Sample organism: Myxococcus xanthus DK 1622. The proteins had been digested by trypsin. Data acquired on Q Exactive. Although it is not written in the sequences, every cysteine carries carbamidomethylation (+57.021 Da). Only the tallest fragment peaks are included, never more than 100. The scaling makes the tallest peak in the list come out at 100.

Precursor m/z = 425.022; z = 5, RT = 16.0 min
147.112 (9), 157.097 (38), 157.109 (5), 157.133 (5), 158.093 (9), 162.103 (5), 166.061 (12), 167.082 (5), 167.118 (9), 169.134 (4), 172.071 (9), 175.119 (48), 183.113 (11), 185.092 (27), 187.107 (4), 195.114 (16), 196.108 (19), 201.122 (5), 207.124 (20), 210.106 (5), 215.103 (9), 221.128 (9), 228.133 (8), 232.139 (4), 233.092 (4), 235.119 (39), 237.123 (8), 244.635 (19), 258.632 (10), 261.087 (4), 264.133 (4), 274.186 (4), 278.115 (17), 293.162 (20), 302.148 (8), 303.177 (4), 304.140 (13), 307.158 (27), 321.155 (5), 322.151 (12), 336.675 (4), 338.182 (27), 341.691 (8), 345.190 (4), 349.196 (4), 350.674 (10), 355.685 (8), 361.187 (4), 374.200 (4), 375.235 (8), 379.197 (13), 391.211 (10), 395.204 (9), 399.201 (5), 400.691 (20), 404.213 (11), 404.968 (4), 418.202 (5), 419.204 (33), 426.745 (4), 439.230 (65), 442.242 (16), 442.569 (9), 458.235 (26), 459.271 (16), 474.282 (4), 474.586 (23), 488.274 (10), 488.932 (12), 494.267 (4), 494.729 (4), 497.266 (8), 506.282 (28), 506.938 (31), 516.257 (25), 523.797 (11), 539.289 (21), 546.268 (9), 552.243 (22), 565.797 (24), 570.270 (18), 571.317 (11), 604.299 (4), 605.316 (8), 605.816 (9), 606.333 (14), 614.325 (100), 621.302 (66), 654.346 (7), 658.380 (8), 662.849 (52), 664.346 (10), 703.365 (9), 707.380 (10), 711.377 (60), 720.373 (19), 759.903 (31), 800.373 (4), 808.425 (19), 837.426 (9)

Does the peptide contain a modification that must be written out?
No modification to report.

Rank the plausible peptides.
SPSPHPPPPPHRPVAMTYR - 0.99

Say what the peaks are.
a2+: 157.097
y1-H2O+: 157.109
y1-NH3+: 158.093
b2-H2O+: 167.082
int(PP-CO): 167.118
y1+: 175.119
b2+: 185.092
int(PP): 195.114
int(PH-CO): 207.124
int(PH): 235.119
b6++: 302.148
int(SPH-H2O): 304.140
y5++: 321.155
int(SPH): 322.151
y2+: 338.182
b7++: 350.674
b8++: 399.201
int(PSPH): 419.204
y3+: 439.230
y12+++: 474.586
int(PPHR): 488.274
b14+++: 494.267
y8++: 497.266
y13+++: 506.938
int(PSPHP): 516.257
y14+++: 539.289
y9++: 565.797
y4+: 570.270
y10-H2O++: 605.316
y10-NH3++: 605.816
y10++: 614.325
int(PHRPVA): 658.380
y11++: 662.849
y12++: 711.377
y13++: 759.903
y14++: 808.425
y7+: 837.426

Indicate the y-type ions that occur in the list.
y1, y2, y3, y4, y5, y7, y8, y9, y10, y11, y12, y13 and y14.